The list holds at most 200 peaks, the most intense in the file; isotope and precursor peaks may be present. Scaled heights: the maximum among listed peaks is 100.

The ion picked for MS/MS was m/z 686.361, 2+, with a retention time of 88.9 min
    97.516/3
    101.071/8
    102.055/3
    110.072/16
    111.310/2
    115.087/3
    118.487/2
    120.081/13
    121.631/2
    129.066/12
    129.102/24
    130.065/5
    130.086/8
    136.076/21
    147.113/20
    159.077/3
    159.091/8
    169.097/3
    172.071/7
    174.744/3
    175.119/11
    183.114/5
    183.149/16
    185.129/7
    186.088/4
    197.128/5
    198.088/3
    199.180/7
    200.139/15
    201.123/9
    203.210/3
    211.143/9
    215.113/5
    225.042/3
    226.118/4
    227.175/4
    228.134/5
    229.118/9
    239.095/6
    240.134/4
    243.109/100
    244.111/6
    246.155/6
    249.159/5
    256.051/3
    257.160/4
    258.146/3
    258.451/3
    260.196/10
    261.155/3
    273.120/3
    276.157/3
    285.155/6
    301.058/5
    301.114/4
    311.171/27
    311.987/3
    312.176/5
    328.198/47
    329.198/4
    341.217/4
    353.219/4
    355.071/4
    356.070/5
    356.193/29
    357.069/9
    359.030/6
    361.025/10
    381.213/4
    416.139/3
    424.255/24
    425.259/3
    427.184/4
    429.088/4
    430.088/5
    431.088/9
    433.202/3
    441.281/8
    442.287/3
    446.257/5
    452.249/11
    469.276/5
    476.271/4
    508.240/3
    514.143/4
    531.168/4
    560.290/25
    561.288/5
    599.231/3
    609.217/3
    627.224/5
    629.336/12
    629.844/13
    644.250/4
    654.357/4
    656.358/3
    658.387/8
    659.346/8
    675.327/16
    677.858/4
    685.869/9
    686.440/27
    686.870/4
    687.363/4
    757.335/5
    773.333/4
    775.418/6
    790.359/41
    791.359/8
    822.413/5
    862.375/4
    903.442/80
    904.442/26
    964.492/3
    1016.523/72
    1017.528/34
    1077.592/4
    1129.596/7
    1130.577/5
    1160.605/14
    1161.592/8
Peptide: AGNILLDDNGEIK - 0.99
Formula: C58H98N16O22 | Theoretical neutral mass: 1370.7042 Da | Intensity explained: 55% | Cleavages seen: 9 of 12 | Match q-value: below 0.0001 | Precursor neutral mass: 1370.707 Da
Interpreted peaks: a2 at 101.071, imm(E) at 102.055, b2 at 129.066, y1-H2O at 129.102, y1-NH3 at 130.086, y1 at 147.113, internal GN at 172.071, internal IL-CO at 199.180, internal NI-CO at 200.139, internal LD-CO at 201.123, a3 at 215.113, internal IL at 227.175, internal NI at 228.134, internal LD at 229.118, b3 at 243.109, b3 M+1 at 244.111, y2 at 260.196, internal GNI at 285.155, internal NGE at 301.114, a4 at 328.198, a4 M+1 at 329.198, internal NIL at 341.217, b4 at 356.193, internal DNGE at 416.139, a5 at 441.281, a5 M+1 at 442.287, y4 at 446.257, b5-NH3 at 452.249, b5 at 469.276, y6 at 675.327, y7-NH3 at 773.333, y7 at 790.359, y7 M+1 at 791.359, y8 at 903.442, y8 M+1 at 904.442, y9 at 1016.523, y9 M+1 at 1017.528, y10 at 1129.596

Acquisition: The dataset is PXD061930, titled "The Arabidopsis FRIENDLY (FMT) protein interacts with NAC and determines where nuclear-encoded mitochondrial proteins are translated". The analysed material came from Arabidopsis thaliana. The study asks which proteins are near the Arabidopsis FRIENDLY (FMT) protein during translation, using TurboID proximity labelling. Seedlings expressing Turbo-FMT or the Turbo-YFP control were labelled with biotin, with or without prior cycloheximide to block translation. Biotinylated proteins were purified and identified by LC-MS/MS. Experimental condition: material: seedlings; time: 8 days growth, 6 h biotin labelling; medium: liquid medium; extract: streptavidin-purified biotinylated proteins, on-bead trypsin digest. Protease: trypsin. The measurements were made on Q Exactive Plus.